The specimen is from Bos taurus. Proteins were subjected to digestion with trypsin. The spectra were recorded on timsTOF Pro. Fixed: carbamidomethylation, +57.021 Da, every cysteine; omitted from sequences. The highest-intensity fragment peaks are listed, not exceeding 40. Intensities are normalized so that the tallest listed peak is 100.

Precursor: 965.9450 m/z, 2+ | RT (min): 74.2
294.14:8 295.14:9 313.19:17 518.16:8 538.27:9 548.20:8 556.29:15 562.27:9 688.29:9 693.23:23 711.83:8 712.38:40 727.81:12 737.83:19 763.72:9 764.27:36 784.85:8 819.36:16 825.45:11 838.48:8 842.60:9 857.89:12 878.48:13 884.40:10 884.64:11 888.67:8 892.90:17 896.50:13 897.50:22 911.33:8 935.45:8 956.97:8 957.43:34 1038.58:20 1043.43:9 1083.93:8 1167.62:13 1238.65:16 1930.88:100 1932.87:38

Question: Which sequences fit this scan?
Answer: SEEEM[Oxidation]AAEAAALRVYFQ (confident)

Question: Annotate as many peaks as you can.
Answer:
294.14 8 ?
295.14 9 ?
313.19 17 ?
518.16 8 ?
538.27 9 y4-H2O
548.20 8 ?
556.29 15 y4
562.27 9 ?
688.29 9 ?
693.23 23 b6
711.83 8 ?
712.38 40 y5
727.81 12 ?
737.83 19 b14^2
763.72 9 ?
764.27 36 b7
784.85 8 ?
819.36 16 b15^2
825.45 11 y6
838.48 8 ?
842.60 9 ?
857.89 12 y15^2
878.48 13 ?
884.40 10 b16-NH3^2
884.64 11 ?
888.67 8 ?
892.90 17 b16^2
896.50 13 y7
897.50 22 ?
911.33 8 ?
935.45 8 ?
956.97 8 ?
957.43 34 p-NH3^2
1038.58 20 y9
1043.43 9 ?
1083.93 8 ?
1167.62 13 y10
1238.65 16 y11
1930.88 100 p
1932.87 38 ?